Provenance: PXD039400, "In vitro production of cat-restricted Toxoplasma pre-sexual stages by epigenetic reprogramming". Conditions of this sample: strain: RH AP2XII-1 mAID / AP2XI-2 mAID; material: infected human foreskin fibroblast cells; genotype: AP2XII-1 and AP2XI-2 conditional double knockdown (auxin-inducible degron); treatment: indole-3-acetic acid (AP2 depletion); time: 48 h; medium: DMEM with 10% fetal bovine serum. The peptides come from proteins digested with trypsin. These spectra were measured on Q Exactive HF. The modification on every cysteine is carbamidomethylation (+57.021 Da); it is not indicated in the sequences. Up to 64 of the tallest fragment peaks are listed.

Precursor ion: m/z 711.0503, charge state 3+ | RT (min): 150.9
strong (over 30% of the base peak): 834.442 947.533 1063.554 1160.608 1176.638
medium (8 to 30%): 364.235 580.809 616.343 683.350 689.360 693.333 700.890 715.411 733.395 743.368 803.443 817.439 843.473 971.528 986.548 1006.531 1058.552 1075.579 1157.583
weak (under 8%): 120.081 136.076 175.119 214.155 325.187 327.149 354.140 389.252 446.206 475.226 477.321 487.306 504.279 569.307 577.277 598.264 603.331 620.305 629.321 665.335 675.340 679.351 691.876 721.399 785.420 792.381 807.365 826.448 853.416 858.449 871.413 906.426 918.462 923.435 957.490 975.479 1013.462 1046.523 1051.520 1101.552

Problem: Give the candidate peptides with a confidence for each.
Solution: LLHLPNDPAPGYQVEQLAR, probability 0.99

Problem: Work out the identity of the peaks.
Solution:
y10 1160.608
y9 1063.554
y7 843.473
y6 715.411
b9 971.528
b7 803.443
y10++ 580.809
y5 616.343
y8 1006.531
b3 364.235
b4 477.321
y7-NH3 826.448
internal PGYQ 446.206
y9-NH3 1046.523
y1 175.119
y4 487.306
internal LPN 325.187
immonium Y 136.076

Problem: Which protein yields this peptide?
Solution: N(6)-L-threonylcarbamoyladenine synthase (BN1205_047140, B9QFY0, Toxoplasma gondii), residues 195 to 213.

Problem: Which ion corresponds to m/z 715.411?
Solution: m/z 715.411 is y6: the last 6 residues (VEQLAR), charge 1+.

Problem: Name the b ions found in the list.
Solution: b3, b4, b7 and b9.

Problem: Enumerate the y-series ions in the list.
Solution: y1, y4, y5, y6, y7, y8, y9 and y10.